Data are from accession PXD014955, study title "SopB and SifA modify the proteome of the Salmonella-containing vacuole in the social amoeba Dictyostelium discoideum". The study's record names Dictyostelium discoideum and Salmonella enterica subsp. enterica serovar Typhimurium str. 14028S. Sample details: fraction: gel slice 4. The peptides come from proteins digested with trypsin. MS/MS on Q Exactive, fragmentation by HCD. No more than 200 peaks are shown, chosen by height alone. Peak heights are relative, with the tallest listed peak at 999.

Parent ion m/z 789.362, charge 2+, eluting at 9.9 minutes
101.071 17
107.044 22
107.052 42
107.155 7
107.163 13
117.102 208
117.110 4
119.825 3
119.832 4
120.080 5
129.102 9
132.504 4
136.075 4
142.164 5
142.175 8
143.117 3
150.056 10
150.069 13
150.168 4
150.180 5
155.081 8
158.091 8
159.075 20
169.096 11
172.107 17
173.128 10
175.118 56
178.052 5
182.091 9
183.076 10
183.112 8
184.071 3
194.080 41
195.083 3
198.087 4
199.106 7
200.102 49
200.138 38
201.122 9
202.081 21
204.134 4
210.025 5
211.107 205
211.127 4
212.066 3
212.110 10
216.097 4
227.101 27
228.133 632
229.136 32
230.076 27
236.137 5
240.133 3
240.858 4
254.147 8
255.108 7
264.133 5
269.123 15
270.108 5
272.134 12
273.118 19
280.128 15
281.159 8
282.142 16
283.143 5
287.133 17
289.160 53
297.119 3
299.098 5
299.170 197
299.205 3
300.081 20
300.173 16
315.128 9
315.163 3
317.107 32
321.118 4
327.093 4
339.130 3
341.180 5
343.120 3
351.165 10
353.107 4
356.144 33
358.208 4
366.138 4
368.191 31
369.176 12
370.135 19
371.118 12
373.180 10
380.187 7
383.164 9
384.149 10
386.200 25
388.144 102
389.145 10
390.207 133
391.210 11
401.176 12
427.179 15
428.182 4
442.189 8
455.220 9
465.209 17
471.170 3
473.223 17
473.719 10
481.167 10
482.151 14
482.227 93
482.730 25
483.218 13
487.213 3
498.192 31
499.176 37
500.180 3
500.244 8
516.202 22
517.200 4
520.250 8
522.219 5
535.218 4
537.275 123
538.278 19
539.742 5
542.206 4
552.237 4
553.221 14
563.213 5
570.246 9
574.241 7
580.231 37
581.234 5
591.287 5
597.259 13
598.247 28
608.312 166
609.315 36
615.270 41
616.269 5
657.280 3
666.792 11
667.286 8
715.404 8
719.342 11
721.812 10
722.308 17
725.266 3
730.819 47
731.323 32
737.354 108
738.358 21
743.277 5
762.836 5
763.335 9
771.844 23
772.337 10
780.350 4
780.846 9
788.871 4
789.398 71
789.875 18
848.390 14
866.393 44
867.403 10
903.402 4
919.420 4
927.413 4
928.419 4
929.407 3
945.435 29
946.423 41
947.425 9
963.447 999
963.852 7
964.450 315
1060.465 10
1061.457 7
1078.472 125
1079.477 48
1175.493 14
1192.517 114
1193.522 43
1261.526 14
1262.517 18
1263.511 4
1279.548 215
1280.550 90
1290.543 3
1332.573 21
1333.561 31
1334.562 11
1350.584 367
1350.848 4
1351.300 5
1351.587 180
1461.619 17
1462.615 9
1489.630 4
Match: VQASNDPEEAFTNR, 99%
Chemical formula: C65H100N20O26 | Explained intensity: 83% | Bond coverage: 12 of 13 | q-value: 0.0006 | Protein: Vesicle-fusing ATPase (nsfA, Q75JI3) | Location: 15-28 | Organism: Dictyostelium discoideum | Measured neutral mass: 1576.709 Da
Interpreted peaks:
- 101.071: Q immonium
- 120.080: F immonium
- 158.091: y1-NH3
- 159.075: internal AS
- 172.107: internal QA-CO
- 175.118: y1
- 184.071: internal SN-H2O
- 198.087: internal TN-H2O
- 199.106: internal PE-CO
- 200.102: internal QA
- 200.138: a2
- 202.081: internal SN
- 211.107: b2-NH3
- 212.110: b2-NH3 M+1
- 216.097: internal TN
- 227.101: internal PE
- 228.133: b2
- 229.136: b2 M+1
- 230.076: internal ND
- 255.108: internal ASN-H2O
- 269.123: internal QAS-H2O
- 272.134: y2-NH3
- 273.118: internal ASN
- 281.159: b3-H2O
- 282.142: b3-NH3
- 283.143: b3-NH3 M+1
- 287.133: internal QAS
- 289.160: y2
- 299.098: internal SND-H2O
- 299.170: b3
- 300.173: b3 M+1
- 317.107: internal SND
- 356.144: internal PEE
- 358.208: a4
- 368.191: b4-H2O
- 369.176: b4-NH3
- 373.180: y3-NH3
- 386.200: b4
- 388.144: internal ASND
- 389.145: internal ASND M+1
- 390.207: y3
- 391.210: y3 M+1
- 401.176: internal QASN
- 427.179: internal PEEA
- 428.182: internal PEEA M+1
- 471.170: internal DPEE
- 473.223: y8-H2O^2+
- 473.719: y8-NH3^2+
- 482.227: y8^2+
- 482.730: y8^2+ M+1
- 483.218: b5-NH3
- 500.244: b5
- 520.250: y4-NH3
- 537.275: y4
- 538.278: y4 M+1
- 539.742: y9^2+
- 591.287: y5-NH3
- 597.259: b6-H2O
- 598.247: b6-NH3
- 608.312: y5
- 609.315: y5 M+1
- 615.270: b6
- 616.269: b6 M+1
- 666.792: y12-H2O^2+
- 719.342: y6-H2O
- 730.819: y13-H2O^2+
- 731.323: y13-H2O^2+ M+1
- 737.354: y6
- 738.358: y6 M+1
- 780.350: parent-H2O^2+
- 780.846: parent-NH3^2+
- 848.390: y7-H2O
- 866.393: y7
- 867.403: y7 M+1
- 945.435: y8-H2O
- 946.423: y8-NH3
- 947.425: y8-NH3 M+1
- 963.447: y8
- 964.450: y8 M+1
- 1060.465: y9-H2O
- 1078.472: y9
- 1079.477: y9 M+1
- 1175.493: y10-NH3
- 1192.517: y10
- 1193.522: y10 M+1
- 1261.526: y11-H2O
- 1262.517: y11-NH3
- 1263.511: y11-NH3 M+1
- 1279.548: y11
- 1280.550: y11 M+1
- 1332.573: y12-H2O
- 1333.561: y12-NH3
- 1334.562: y12-NH3 M+1
- 1350.584: y12
- 1351.587: y12 M+1
- 1461.619: y13-NH3
- 1462.615: y13-NH3 M+1